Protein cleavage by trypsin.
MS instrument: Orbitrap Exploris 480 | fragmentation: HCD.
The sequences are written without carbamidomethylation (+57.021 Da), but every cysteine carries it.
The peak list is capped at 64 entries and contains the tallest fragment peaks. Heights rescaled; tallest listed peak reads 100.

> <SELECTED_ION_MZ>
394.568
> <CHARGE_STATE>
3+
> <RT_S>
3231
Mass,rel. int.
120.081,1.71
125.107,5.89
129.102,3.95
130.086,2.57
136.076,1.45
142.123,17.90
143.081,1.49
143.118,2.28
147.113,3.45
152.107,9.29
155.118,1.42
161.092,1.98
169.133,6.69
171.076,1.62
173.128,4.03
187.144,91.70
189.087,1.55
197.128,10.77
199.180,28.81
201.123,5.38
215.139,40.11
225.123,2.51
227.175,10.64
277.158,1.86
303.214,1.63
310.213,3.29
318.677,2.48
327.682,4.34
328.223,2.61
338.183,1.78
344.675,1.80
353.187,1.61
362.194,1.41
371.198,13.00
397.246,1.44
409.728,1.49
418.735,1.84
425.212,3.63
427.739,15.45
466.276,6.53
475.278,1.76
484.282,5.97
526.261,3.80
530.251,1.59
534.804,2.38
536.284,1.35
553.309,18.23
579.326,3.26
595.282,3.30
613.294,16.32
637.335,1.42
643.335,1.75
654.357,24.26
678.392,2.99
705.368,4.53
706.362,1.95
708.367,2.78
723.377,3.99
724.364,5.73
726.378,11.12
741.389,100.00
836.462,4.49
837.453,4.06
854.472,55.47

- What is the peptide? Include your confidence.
  LTLLSTSYRK, 0.99

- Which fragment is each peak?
  147.113 y1 +K, 303.214 y2 +R, 466.276 y3 +Y, 553.309 y4 +S, 277.158 y4^2+, 654.357 y5 +T, 327.682 y5^2+, 741.389 y6 +S, 371.198 y6^2+, 854.472 y7 +L, 427.739 y7^2+, 484.282 y8^2+ +L, 534.804 y9^2+ +T, 215.139 b2 +LT, 328.223 b3 +L, 129.102 y1-H2O, 130.086 y1-NH3, 536.284 y4-NH3, 637.335 y5-NH3, 318.677 y5-H2O^2+, 723.377 y6-H2O, 724.364 y6-NH3, 362.194 y6-H2O^2+, 836.462 y7-H2O, 837.453 y7-NH3, 418.735 y7-H2O^2+, 475.278 y8-H2O^2+, 197.128 b2-H2O, 310.213 b3-H2O, 187.144 a2, 161.092 int. ST-CO, 171.076 int. ST-H2O, 173.128 int. LS-CO, 189.087 int. ST, 199.180 int. LL-CO, 201.123 int. LS, 227.175 int. LL, 136.076 Y immonium